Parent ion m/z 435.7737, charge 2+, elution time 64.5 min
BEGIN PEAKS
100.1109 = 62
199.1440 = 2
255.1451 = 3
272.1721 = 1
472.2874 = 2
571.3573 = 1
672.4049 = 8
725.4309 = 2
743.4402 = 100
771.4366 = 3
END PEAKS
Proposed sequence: AIITSLPR 0.70
Precursor neutral mass: 869.533 Da
Assignments: 272.1721 [y_2], 472.2874 [y_4], 255.1451 [y_2-17]

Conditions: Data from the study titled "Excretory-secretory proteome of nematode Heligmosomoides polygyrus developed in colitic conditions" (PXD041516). Sample source (organism): Heligmosomoides polygyrus bakeri. Enzyme used for proteolysis: trypsin. Mass spectrometer: LTQ Orbitrap Elite.